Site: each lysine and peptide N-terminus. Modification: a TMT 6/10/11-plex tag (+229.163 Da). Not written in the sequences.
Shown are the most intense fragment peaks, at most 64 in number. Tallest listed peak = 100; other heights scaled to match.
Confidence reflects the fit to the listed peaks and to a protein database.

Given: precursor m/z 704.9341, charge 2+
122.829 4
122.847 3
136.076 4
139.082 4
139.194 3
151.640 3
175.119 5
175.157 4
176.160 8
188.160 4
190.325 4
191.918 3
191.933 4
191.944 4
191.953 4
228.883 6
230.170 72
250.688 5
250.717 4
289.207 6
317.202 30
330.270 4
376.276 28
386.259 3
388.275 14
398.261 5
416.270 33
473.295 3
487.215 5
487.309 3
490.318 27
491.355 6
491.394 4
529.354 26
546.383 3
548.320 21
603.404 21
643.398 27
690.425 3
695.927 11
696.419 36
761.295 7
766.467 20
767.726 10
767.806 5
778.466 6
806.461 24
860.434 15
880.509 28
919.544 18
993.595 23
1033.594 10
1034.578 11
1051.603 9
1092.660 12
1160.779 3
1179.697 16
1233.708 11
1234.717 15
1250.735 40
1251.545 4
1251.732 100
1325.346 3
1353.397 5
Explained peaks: 136.076: imm Y | 230.170: tag ion | 289.207: a1+ | 317.202: b1+ | 376.276: y1+ | 388.275: a2+ | 398.261: b2-H2O+ | 416.270: b2+ | 473.295: y2-NH3+ | 490.318: y2+ | 529.354: b3+ | 603.404: y3+ | 643.398: b4+ | 695.927: precursor-H2O++ | 696.419: precursor-NH3++ | 766.467: y4+ | 778.466: a5+ | 806.461: b5+ | 880.509: y5+ | 919.544: b6+ | 993.595: y6+ | 1033.594: b7+ | 1092.660: y7+
Best candidate: SVLNYLNK, 99%
Modifications: only the fixed ones
Formula: C59[13C]8H111N13[15N]2O17
Monoisotopic mass: 1407.8491 Da
Neutral mass: 1407.854 Da

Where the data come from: The sample was taken from Lacticaseibacillus rhamnosus. The protease here was trypsin. Fragmentation was carried out by HCD.